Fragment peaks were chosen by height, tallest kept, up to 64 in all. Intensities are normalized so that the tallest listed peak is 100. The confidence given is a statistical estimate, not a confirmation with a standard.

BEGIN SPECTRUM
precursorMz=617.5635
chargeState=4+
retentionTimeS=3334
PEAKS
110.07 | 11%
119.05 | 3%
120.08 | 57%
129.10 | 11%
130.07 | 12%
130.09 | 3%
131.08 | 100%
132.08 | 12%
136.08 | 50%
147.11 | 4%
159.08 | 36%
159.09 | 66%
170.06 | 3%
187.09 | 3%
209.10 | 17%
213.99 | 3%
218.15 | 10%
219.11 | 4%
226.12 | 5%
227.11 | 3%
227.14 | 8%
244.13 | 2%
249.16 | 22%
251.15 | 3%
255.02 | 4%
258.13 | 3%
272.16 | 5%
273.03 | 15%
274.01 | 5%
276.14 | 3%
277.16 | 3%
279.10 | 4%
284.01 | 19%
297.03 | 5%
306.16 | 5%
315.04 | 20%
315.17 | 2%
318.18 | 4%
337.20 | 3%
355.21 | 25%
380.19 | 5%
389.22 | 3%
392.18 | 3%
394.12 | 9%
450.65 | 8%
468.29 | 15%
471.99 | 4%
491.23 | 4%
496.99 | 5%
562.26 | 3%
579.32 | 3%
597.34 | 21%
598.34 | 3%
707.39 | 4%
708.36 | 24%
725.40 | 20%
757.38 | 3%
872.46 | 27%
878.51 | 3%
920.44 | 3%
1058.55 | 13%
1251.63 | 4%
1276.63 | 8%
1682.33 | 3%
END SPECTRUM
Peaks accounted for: 147.11 y1+ +K, 218.15 y2+ +A, 355.21 y3+ +H, 468.29 y4+ +I, 597.34 y5+ +E, 725.40 y6+ +Q, 872.46 y7+ +F, 1058.55 y8+ +W, 1276.63 y10+ +FA, 159.08 b2+ +SA, 272.16 b3+ +L, 129.10 y1-H2O+, 130.09 y1-NH3+, 337.20 y3-H2O+, 579.32 y5-H2O+, 707.39 y6-H2O+, 708.36 y6-NH3+, 131.08 a2+, 209.10 int HA, 219.11 int FA, 244.13 int DK, 251.15 int IH, 276.14 int FQ, 279.10 int YD, 315.17 int DKA, 318.18 int AVF, 380.19 int EIH, 389.22 int AVFA, 392.18 int LYD, 394.12 int YDD, 110.07 H immonium, 120.08 F immonium, 136.08 Y immonium, 159.09 W immonium
Possible peptides:
1) SALYDDIDKAVFAWFQEIHAK, probability 99%
Formula: C116H167N27O33 | Mass error: +1.2 ppm | Cleavages seen: 11 of 20 | Protein: Tigger transposable element-derived protein 6 (TIGD6, Q17RP2) | Residues: 72-92 | Neutral mass: 2466.225 Da | Residues the ladder does not order: S1-A2, Y4-V11, F12-A13

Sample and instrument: Sample organism: Homo sapiens. Digestion protease: trypsin. Fragmentation by HCD.